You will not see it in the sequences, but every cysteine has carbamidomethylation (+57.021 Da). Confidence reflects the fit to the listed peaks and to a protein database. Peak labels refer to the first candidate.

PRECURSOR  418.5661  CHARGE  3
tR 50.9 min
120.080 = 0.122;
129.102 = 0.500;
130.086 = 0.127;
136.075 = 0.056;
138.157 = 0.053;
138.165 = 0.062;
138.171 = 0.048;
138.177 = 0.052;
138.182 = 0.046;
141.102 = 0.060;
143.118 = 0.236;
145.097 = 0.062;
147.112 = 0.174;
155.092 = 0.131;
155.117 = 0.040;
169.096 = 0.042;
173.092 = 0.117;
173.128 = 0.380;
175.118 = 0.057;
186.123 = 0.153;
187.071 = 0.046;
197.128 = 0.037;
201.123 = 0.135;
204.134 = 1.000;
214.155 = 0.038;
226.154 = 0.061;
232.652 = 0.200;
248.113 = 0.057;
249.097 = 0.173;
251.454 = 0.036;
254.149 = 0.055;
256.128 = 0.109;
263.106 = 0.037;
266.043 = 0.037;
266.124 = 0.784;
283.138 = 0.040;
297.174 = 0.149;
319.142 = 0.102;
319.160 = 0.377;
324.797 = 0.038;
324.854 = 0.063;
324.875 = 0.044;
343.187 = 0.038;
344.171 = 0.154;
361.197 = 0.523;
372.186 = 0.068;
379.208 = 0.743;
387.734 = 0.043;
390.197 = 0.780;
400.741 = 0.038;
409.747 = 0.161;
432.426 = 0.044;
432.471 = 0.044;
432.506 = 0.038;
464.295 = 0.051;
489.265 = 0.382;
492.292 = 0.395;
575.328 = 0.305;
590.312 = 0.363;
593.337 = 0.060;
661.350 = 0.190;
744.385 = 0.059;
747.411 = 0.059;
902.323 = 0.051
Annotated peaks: 147.11: y1 +K, 204.13: y2 +G, 319.16: y3 +D, 390.20: y4 +A, 489.27: y5 +V, 590.31: y6 +T, 661.35: y7 +A, 266.12: b2 +HQ, 379.21: b3 +L, 492.29: b4 +I, 593.34: b5 +T, 297.17: b5 2+, 129.10: y1-H2O, 130.09: y1-NH3, 186.12: y2-H2O, 372.19: y4-H2O, 744.39: y8-H2O, 248.11: b2-H2O, 249.10: b2-NH3, 361.20: b3-H2O, 575.33: b5-H2O, 747.41: b7-H2O, 464.30: a4, 145.10: int TA-CO, 173.09: int TA, 173.13: int TV-CO, 187.07: int AD, 201.12: int TV
Proposed peptide: HQLITATVADGK
How sure: high, 99%
Modifications: none | Calculated monoisotopic mass: 1252.6776 Da | Mass error: -0.9 ppm | Explained intensity: 77% | Order taken from the database: H1-Q2

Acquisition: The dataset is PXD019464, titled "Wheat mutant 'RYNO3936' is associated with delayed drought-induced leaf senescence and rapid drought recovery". The material is from Triticum aestivum. Sample details: material: leaf. Proteins were proteolysed with trypsin. What were the spectra measured on? Orbitrap Fusion.